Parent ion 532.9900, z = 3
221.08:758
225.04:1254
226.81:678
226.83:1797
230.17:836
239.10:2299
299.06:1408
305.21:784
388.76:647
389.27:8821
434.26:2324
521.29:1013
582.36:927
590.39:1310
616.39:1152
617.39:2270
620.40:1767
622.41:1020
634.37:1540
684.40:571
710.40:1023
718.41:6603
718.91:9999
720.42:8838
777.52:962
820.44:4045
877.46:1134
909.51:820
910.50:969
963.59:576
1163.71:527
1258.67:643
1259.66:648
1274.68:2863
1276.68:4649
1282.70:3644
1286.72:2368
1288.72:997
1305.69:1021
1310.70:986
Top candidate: [TMTpro]-ESLADGIK[TMTpro]R (confidence 99%)
Calculated monoisotopic mass: 1595.9492 Da; Error: -0.6 ppm; Bond coverage: 5 of 8; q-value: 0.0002; Protein's organism: Bdellovibrio bacteriovorus; Residues whose order the peaks leave open: A4-D5, I7-R9
Fragment ions:
777.52 y4
389.27 y4 2+
963.59 y6
1163.71 y8
582.36 y8 2+
434.26 b1
521.29 b2
634.37 b3
820.44 b5
877.46 b6
590.39 y2-NH3
305.21 whole tag

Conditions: The sample was sourced from Bdellovibrio bacteriovorus HD100. Recorded for this sample: strain: HD100 and K-12 MG1655; material: cell pellet; genotype: wild type; medium: Ca/HEPES buffer. Peptides were produced with trypsin as the protease. Measurements were performed with Orbitrap Fusion Lumos as the instrument.